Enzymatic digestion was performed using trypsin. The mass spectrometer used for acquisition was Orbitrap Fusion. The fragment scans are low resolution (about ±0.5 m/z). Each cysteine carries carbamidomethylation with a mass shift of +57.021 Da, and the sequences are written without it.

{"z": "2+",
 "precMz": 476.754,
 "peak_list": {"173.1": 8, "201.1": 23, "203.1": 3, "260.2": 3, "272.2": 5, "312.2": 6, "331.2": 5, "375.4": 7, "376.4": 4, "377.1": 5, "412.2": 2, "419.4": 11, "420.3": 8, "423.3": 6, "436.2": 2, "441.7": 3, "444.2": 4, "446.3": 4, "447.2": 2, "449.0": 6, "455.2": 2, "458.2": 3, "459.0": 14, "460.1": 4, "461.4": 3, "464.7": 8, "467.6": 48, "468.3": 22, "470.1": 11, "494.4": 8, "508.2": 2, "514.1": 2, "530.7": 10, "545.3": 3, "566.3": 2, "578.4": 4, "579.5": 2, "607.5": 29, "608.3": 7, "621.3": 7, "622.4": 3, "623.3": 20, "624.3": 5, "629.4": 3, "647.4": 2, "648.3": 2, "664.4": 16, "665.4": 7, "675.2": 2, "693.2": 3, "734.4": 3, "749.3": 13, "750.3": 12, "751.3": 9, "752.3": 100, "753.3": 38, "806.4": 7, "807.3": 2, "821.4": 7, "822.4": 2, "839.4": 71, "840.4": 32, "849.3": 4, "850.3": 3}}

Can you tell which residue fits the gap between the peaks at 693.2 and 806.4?
gap=113.2; residue=leucine or isoleucine (L/I); residue mass=113.1

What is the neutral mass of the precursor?
Result 951.493 Da; calc: (m/z − 1.00728) × 2.

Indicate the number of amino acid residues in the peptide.
8 residues.

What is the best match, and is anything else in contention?
ISEEAYIK 0.99

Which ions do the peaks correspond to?
260.2 = y2, 423.3 = y3, 623.3 = y5, 752.3 = y6, 839.4 = y7, 201.1 = b2, 459.0 = b4, 693.2 = b6, 806.4 = b7, 734.4 = y6-H2O, 821.4 = y7-H2O, 675.2 = b6-H2O, 173.1 = a2, 467.6 = prec-H2O++, 460.1 = b4 M+1, 624.3 = y5 M+1, 753.3 = y6 M+1, 807.3 = b7 M+1, 840.4 = y7 M+1

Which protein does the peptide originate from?
5-methyltetrahydropteroyltriglutamate--homocysteine S-methyltransferase (KP509_12G086700, A0A8T2TNS2), residues 563 to 570; it is shared, with other genes numbering 1.